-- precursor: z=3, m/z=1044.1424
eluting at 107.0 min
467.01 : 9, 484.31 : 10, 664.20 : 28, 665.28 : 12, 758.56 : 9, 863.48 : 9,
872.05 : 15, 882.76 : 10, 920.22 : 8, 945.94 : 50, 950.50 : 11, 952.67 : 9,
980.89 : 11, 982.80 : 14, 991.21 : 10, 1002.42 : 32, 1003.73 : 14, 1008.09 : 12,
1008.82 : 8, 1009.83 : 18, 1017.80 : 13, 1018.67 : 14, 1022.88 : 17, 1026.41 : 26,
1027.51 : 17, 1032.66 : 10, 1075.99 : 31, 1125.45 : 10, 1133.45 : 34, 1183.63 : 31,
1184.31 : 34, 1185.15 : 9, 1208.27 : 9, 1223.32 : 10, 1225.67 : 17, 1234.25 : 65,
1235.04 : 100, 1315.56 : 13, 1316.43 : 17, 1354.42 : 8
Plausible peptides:
- C[Carbamidomethyl]NEN[Ammonia-loss]YTTDFIFNLYSEEGKGIFDSRK	20%
- C[Carbamidomethyl]N[Ammonia-loss]ENYTTDFIFNLYSEEGKGIFDSRK	20%
- something unlisted	60%
Localization is not certain.
Annotation (top candidate):
mz,ion
664.20,b5+
665.28,b5+ 13C
758.56,y13++
872.05,y15++
945.94,y16++
950.50,y8+
1002.42,y17++
1075.99,y18++
1133.45,y19++
1183.63,b20++ or y20++
1234.25,y21++
1315.56,y22++

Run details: Sample species: Mus musculus. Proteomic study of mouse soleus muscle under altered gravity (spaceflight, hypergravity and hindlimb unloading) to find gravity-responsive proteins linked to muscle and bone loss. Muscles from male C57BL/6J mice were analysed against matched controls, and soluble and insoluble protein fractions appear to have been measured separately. Conditions of this sample: strain: C57BL/6J; material: soleus muscle; treatment: hypergravity. Enzymatic digestion was performed using trypsin. The mass spectrometer used for acquisition was LTQ Orbitrap Elite. MS2 resolution: low (0.5 m/z tolerance).